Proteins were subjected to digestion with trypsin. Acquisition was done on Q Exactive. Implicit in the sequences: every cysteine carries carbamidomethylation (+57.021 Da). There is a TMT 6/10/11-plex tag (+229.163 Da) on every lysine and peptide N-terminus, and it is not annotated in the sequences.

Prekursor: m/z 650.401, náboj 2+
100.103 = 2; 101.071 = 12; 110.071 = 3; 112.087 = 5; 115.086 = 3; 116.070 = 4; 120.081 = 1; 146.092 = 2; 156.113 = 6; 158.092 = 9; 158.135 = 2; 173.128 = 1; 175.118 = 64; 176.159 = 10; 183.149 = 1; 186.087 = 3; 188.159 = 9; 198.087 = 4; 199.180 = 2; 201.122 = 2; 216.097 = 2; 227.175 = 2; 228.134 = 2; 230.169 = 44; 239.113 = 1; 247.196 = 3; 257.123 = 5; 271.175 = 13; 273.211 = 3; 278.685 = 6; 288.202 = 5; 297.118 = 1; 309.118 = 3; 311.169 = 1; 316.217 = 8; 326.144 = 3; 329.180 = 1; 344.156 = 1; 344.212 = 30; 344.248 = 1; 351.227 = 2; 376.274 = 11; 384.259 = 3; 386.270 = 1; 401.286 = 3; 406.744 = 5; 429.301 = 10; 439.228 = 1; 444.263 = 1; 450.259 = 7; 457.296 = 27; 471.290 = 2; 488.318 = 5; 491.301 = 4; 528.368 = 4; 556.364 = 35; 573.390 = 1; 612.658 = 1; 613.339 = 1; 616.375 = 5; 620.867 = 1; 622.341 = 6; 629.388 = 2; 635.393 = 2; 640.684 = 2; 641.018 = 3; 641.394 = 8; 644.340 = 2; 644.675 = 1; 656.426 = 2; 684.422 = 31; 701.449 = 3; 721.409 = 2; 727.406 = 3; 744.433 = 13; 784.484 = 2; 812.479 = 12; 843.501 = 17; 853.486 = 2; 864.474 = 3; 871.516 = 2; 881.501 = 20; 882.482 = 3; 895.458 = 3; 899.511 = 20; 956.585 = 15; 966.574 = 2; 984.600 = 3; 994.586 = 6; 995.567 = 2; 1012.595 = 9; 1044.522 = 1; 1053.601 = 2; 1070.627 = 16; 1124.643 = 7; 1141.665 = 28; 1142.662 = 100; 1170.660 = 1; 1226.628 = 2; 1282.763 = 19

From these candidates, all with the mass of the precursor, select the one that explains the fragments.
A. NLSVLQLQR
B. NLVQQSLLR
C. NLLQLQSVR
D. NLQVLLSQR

Answer: B (NLVQQSLLR). Matched b and y fragment ions: 5 for A, 15 for B, 5 for C and 7 for D.

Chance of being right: 99%
Assigned peaks:
175.118 → y1
230.169 → tag ion
556.364 → b3
684.422 → b4
344.212 → b1
457.296 → b2
881.501 → b6-H2O
899.511 → b6
843.501 → y7
956.585 → y8
744.433 → y6
271.175 → y2-NH3
812.479 → b5
101.071 → Imm-Q
429.301 → a2
1012.595 → b7
158.092 → y1-NH3
641.394 → prec-H2O++
316.217 → a1
994.586 → b7-H2O
112.087 → Imm-R-NH3
616.375 → y5
488.318 → y4
257.123 → QQ internal
288.202 → y2
198.087 → QS-H2O internal
528.368 → a3
727.406 → y6-NH3
984.600 → a7
401.286 → y3
384.259 → y3-NH3
882.482 → b6-NH3
326.144 → QQS-H2O internal
201.122 → SL internal
871.516 → a6
199.180 → LL-CO internal
216.097 → QS internal
228.134 → VQ internal
995.567 → b7-NH3
784.484 → a5
471.290 → y4-NH3
656.426 → a4
227.175 → LL internal
173.128 → SL-CO internal
344.156 → QQS internal
329.180 → QSL internal
311.169 → QSL-H2O internal